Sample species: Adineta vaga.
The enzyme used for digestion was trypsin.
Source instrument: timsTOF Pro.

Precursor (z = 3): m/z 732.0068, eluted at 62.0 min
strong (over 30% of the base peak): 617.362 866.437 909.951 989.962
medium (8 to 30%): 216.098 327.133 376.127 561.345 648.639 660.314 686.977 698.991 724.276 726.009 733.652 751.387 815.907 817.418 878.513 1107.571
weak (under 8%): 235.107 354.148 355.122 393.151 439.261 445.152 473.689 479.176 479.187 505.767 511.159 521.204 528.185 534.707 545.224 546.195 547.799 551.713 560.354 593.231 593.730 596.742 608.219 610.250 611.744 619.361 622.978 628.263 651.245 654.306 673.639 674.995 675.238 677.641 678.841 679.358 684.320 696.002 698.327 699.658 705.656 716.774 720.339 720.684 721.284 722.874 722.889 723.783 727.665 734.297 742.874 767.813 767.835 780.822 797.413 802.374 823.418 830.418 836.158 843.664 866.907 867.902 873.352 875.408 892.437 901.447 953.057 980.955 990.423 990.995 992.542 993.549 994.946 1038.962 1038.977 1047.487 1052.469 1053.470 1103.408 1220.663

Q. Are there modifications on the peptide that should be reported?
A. Yes. To report: carbamidomethylation on C3.

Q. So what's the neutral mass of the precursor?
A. 2192.999 Da; that is (m/z − 1.00728) times 3.

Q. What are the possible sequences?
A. TNC[+57.0215]STEGSHIDDFLGSVNLK
Match confidence: 0.99

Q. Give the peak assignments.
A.
216.098: b2
376.127: b3
439.261: y8 2+
445.152: b4-H2O
479.176: b9-NH3 2+
546.195: b5-H2O
593.231: b11-NH3 2+
617.362: y6
660.314: y18 3+
675.238: b6-H2O
679.358: y12 2+
698.327: y19 3+
722.874: y13 2+
723.783: b13-H2O 2+
724.276: b13-NH3 2+
726.009: p-H2O 3+
742.874: y14-NH3 2+
751.387: y14 2+
780.822: b14-NH3 2+
815.907: y15 2+
866.437: y16 2+
909.951: y17 2+
980.955: y18-H2O 2+
989.962: y18 2+
992.542: y9
993.549: y9 isotope
1107.571: y10
1220.663: y11